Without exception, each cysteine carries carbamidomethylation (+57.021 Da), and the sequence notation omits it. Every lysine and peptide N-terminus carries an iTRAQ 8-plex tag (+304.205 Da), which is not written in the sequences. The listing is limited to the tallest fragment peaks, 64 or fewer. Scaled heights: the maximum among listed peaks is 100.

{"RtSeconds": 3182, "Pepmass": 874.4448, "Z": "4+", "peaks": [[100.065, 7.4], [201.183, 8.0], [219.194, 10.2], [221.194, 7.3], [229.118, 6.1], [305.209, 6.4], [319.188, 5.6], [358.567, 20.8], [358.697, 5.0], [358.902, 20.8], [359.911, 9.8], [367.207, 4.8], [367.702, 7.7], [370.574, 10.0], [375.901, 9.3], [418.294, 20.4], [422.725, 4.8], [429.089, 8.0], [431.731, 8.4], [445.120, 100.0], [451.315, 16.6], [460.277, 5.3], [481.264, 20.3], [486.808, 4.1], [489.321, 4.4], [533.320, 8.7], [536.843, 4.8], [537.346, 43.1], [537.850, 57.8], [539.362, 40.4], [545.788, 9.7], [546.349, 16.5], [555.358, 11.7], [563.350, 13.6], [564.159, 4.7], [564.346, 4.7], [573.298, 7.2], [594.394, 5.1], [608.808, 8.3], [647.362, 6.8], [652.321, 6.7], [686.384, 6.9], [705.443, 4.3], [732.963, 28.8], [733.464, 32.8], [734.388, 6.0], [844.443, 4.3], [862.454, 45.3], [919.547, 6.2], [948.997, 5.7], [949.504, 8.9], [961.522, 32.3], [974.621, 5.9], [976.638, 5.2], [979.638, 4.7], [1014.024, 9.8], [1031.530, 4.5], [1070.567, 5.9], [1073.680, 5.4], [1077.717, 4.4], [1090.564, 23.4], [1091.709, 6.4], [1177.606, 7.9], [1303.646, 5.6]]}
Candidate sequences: unassigned
Precursor neutral mass: 3493.750 Da

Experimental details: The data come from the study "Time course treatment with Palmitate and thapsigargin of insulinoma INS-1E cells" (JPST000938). The sample originates from Rattus rattus. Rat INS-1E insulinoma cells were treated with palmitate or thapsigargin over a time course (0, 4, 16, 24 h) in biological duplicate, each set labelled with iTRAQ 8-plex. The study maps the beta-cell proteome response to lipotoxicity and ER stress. The proteins were cleaved with trypsin. The spectra come from LTQ Orbitrap Velos, and fragmentation was by HCD.